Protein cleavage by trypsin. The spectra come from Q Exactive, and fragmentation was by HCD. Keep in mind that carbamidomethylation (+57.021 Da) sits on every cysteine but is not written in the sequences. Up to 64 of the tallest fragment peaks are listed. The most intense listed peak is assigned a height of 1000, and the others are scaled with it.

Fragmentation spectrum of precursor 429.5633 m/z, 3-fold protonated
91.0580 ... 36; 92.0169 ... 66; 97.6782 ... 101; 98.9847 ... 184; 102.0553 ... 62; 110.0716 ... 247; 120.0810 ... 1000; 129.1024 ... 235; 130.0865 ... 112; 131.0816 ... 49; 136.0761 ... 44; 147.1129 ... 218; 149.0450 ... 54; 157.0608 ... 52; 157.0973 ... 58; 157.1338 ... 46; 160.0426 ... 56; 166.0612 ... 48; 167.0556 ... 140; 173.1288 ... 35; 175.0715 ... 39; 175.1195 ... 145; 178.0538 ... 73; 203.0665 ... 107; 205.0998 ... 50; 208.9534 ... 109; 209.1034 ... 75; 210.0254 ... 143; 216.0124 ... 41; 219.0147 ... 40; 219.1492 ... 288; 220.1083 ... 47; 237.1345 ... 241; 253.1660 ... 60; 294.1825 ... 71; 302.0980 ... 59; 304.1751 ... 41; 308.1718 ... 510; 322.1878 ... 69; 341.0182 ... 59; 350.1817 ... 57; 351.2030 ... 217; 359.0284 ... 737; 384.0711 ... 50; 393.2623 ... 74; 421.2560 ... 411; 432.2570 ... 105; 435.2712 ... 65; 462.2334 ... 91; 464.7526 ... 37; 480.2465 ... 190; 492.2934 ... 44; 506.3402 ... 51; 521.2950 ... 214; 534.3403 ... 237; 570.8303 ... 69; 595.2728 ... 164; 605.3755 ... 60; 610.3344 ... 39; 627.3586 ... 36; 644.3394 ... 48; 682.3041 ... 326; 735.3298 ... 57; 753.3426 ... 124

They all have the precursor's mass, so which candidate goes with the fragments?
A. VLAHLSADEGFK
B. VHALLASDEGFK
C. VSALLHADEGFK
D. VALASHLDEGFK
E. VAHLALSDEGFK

Option B. b and y ions that find a matching peak: 8 for A, 12 for B, 5 for C, 5 for D and 10 for E.

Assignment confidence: confident
Peak annotations: 102.0553 [imm. E], 110.0716 [imm. H], 120.0810 [imm. F], 129.1024 [y1-H2O], 130.0865 [y1-NH3], 147.1129 [y1], 175.0715 [internal SD-CO], 203.0665 [internal SD], 209.1034 [internal HA], 237.1345 [b2], 294.1825 [y2], 302.0980 [internal DEG], 308.1718 [b3], 322.1878 [internal HAL], 351.2030 [y3], 393.2623 [a4], 421.2560 [b4], 435.2712 [internal HALL], 462.2334 [y4-H2O], 480.2465 [y4], 534.3403 [b5], 595.2728 [y5], 605.3755 [b6], 682.3041 [y6], 735.3298 [y7-H2O], 753.3426 [y7]